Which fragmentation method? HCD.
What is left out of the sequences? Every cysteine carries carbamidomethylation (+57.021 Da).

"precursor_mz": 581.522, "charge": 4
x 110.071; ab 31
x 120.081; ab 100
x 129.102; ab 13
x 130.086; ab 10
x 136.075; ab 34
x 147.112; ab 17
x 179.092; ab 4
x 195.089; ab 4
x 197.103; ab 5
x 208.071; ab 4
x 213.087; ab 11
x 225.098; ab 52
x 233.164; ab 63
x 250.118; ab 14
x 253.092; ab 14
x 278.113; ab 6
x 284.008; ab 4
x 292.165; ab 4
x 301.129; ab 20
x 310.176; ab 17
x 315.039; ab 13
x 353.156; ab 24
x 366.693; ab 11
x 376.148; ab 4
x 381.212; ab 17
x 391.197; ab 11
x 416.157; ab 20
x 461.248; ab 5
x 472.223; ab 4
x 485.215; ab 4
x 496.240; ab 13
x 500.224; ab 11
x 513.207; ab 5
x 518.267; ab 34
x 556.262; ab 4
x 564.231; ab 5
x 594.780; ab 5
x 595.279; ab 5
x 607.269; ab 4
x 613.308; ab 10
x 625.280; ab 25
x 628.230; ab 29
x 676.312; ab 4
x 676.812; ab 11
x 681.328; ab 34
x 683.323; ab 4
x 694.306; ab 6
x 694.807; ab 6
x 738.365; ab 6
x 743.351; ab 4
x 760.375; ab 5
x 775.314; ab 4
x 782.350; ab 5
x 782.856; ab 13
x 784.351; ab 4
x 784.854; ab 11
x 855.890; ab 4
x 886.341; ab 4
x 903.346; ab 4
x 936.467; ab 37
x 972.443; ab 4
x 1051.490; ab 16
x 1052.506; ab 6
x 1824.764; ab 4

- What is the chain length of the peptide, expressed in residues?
  19 residues.

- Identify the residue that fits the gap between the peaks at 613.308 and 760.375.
  Observed 147.067, residue mass 147.068, matched to phenylalanine (F).

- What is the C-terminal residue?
  K = lysine.

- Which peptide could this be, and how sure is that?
  FISHQFPDYHDPTIEDAYK
Confidence: firm

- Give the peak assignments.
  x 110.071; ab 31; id Imm-H
x 120.081; ab 100; id Imm-F
x 129.102; ab 13; id y1-H2O
x 130.086; ab 10; id y1-NH3
x 136.075; ab 34; id Imm-Y
x 147.112; ab 17; id y1
x 179.092; ab 4; id n/a
x 195.089; ab 4; id n/a
x 197.103; ab 5; id internal SH-CO
x 208.071; ab 4; id n/a
x 213.087; ab 11; id internal PD
x 225.098; ab 52; id internal SH
x 233.164; ab 63; id a2
x 250.118; ab 14; id n/a
x 253.092; ab 14; id internal HD
x 278.113; ab 6; id n/a
x 284.008; ab 4; id n/a
x 292.165; ab 4; id y2-H2O
x 301.129; ab 20; id internal YH
x 310.176; ab 17; id y2
x 315.039; ab 13; id n/a
x 353.156; ab 24; id internal SHQ
x 366.693; ab 11; id n/a
x 376.148; ab 4; id internal PDY
x 381.212; ab 17; id y3
x 391.197; ab 11; id n/a
x 416.157; ab 20; id internal DYH
x 461.248; ab 5; id n/a
x 472.223; ab 4; id n/a
x 485.215; ab 4; id n/a
x 496.240; ab 13; id y4
x 500.224; ab 11; id internal SHQF
x 513.207; ab 5; id internal PDYH
x 518.267; ab 34; id n/a
x 556.262; ab 4; id internal PTIED
x 564.231; ab 5; id n/a
x 594.780; ab 5; id y10++
x 595.279; ab 5; id y10++ isotope
x 607.269; ab 4; id y5-H2O
x 613.308; ab 10; id b5
x 625.280; ab 25; id y5
x 628.230; ab 29; id internal PDYHD
x 676.312; ab 4; id y11++
x 676.812; ab 11; id n/a
x 681.328; ab 34; id n/a
x 683.323; ab 4; id n/a
x 694.306; ab 6; id b11++
x 694.807; ab 6; id b11++ isotope
x 738.365; ab 6; id y6
x 743.351; ab 4; id b6-NH3
x 760.375; ab 5; id b6
x 775.314; ab 4; id n/a
x 782.350; ab 5; id y13++
x 782.856; ab 13; id n/a
x 784.351; ab 4; id b13-H2O++
x 784.854; ab 11; id n/a
x 855.890; ab 4; id y14++
x 886.341; ab 4; id n/a
x 903.346; ab 4; id n/a
x 936.467; ab 37; id y8
x 972.443; ab 4; id n/a
x 1051.490; ab 16; id y9
x 1052.506; ab 6; id n/a
x 1824.764; ab 4; id n/a

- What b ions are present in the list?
  b5, b6 and b11.